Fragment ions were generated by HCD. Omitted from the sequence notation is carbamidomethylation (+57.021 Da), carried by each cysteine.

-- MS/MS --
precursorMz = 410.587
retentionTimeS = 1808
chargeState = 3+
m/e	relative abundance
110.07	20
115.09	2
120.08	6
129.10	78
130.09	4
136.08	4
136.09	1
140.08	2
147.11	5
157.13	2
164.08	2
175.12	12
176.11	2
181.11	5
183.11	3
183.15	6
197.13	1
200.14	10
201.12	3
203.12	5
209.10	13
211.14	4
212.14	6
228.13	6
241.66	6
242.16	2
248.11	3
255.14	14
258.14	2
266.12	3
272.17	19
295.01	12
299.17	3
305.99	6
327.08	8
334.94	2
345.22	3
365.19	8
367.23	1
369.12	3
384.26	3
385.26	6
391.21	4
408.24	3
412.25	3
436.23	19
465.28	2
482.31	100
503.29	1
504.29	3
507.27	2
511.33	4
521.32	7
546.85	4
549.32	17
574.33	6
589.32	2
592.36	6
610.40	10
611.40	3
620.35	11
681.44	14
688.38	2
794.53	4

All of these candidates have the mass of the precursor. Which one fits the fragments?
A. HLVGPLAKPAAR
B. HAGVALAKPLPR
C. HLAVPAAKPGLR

B - HAGVALAKPLPR.

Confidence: firm, 99%
Peak labels:
- 110.07: Imm-H
- 175.12: y1
- 181.11: a2
- 183.15: internal PL-CO
- 200.14: internal AK
- 209.10: b2
- 211.14: internal PL
- 228.13: internal AGV
- 241.66: y4^2
- 248.11: b3-H2O
- 255.14: y2-NH3
- 266.12: b3
- 272.17: y2
- 299.17: internal AGVA
- 365.19: b4
- 384.26: internal ALAK
- 385.26: y3
- 408.24: a5
- 436.23: b5
- 465.28: y4-NH3
- 482.31: y4
- 511.33: y10^2
- 546.85: y11^2
- 549.32: b6
- 592.36: a7
- 610.40: y5
- 620.35: b7
- 681.44: y6
- 794.53: y7